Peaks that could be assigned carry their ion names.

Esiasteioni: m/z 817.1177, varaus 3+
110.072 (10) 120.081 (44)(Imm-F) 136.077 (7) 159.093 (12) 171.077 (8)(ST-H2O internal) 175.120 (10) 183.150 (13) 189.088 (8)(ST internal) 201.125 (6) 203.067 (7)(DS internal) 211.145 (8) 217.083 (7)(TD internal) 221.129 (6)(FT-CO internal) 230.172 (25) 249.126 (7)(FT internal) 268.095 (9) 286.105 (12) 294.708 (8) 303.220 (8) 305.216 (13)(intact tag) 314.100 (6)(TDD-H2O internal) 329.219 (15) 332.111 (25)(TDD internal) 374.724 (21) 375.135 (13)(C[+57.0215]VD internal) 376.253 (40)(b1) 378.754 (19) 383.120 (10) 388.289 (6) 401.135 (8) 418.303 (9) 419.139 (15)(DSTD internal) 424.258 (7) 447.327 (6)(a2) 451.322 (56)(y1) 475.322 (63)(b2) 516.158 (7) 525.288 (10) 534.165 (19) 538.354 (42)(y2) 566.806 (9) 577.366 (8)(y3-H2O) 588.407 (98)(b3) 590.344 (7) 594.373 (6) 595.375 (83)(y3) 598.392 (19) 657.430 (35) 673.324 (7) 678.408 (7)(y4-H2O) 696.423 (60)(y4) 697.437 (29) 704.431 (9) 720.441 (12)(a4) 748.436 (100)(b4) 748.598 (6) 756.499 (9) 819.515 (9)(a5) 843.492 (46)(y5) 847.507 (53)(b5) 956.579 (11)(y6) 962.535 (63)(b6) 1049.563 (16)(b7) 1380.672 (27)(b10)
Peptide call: [+304.2071]-AVLC[+57.0215]VDSTDDLLFTGSK[+304.2071]
Match confidence: strong
Modifications: a TMTpro tag on the N-terminus, carbamidomethylation on C4 and a TMTpro tag on K17
Monoisotopic mass: 2448.3067 Da
Bonds covered: 14 of 16
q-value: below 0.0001
From protein: Kinesin-like protein KIF21A (Kif21a, Q9QXL2)
Organism: Mus musculus
Neutral mass: 2448.331 Da
Order taken from the database: T8-D10

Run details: Sample organism: Mus musculus. Sample conditions: material: medial prefrontal cortex. Cleavage enzyme: trypsin. Source instrument: Orbitrap Fusion Lumos.